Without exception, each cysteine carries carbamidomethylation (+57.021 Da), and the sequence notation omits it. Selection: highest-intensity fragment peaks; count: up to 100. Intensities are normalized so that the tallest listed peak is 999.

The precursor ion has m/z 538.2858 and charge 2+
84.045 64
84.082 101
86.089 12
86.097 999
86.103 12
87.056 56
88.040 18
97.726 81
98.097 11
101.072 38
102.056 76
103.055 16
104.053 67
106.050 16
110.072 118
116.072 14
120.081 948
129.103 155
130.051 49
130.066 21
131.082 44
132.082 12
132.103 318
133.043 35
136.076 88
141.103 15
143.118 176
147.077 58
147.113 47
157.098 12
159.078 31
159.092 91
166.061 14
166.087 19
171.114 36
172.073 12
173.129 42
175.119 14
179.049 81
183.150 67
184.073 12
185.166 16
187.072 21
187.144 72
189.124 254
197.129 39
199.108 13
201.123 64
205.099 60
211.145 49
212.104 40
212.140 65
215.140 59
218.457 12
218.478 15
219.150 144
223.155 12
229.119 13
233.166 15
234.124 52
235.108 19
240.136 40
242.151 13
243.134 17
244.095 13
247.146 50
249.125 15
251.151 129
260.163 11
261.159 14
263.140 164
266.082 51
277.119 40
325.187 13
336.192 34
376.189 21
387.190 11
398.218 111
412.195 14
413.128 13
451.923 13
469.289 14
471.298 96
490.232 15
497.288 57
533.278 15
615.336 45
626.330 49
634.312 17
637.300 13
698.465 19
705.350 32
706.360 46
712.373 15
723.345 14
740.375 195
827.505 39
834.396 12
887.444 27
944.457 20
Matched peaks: 132.103 [y1 +L] | 189.124 [y2 +G] | 336.192 [y3 +F] | 251.151 [b2 +LH] | 398.218 [b3 +F] | 497.288 [b4 +V] | 626.330 [b5 +E] | 740.375 [b6 +N] | 887.444 [b7 +F] | 944.457 [b8 +G] | 171.114 [y2-18] | 723.345 [b6-17] | 223.155 [a2] | 469.289 [a4] | 201.123 [internal VE-28] | 205.099 [internal FG] | 219.150 [internal FV-28] | 229.119 [internal VE] | 244.095 [internal EN] | 247.146 [internal FV] | 376.189 [internal FVE] | 490.232 [internal FVEN] | 84.045 [E-18 immonium] | 86.097 [L/I immonium] | 87.056 [N immonium] | 102.056 [E immonium] | 110.072 [H immonium] | 120.081 [F immonium]
ID: LHFVENFGL - 0.99
Calculated mass: 1074.5498 Da
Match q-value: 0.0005
Precursor neutral mass: 1074.557 Da
Cleavage: one end was not made by the enzyme

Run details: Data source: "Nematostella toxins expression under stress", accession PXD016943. Taxonomy: Nematostella vectensis. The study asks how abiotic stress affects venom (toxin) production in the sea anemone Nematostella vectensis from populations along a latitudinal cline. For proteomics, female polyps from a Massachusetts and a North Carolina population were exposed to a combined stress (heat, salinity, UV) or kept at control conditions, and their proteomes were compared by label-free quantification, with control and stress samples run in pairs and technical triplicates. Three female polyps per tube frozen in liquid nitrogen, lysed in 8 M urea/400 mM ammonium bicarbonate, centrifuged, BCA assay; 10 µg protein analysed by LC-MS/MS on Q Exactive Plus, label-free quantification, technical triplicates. Recorded for this sample: material: whole polyps (3 females pooled); strain: North Carolina population; treatment: control (20 °C, normal conditions). Protein cleavage by trypsin. Tandem mass spectra were obtained by HCD.